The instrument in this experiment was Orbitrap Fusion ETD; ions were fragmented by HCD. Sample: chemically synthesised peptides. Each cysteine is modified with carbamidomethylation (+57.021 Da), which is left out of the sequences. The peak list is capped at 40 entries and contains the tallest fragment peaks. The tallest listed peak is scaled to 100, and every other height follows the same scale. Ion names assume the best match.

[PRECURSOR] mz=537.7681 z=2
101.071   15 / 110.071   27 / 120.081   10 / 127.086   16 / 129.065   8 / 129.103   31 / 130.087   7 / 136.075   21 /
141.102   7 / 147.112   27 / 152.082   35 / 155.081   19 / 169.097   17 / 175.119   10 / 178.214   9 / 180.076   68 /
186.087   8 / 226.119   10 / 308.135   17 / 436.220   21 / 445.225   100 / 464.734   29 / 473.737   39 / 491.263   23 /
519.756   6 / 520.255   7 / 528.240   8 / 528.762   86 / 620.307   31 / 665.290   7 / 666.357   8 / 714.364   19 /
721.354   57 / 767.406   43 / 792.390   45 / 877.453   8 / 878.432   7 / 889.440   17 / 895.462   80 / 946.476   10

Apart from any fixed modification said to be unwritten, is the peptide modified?
None.

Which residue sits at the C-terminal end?
K, lysine.

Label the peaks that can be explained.
a2 = 101.071; int GP-CO = 127.086; b2 = 129.065; y1-H2O = 129.103; y1-NH3 = 130.087; int PA-CO = 141.102; y1 = 147.112; int GP = 155.081; int PA = 169.097; b3 = 186.087; int AGP = 226.119; y8-H2O++ = 436.220; y8++ = 445.225; y9-H2O++ = 464.734; y9++ = 473.737; y4 = 491.263; prec-H2O++ = 528.762; y5 = 620.307; y6 = 721.354; y7 = 792.390; y8 = 889.440

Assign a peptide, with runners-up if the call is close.
GAGPATEACLK
Posterior probability: 0.99

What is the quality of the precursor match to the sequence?
That is an error of +3.8 ppm, since the calculated m/z is 537.7660.

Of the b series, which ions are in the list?
b2 and b3.

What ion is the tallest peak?
That's y8++ at m/z 445.225, in other words the last 8 residues (PATEACLK), charge 2+.

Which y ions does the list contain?
y1, y4, y5, y6, y7, y8 and y9.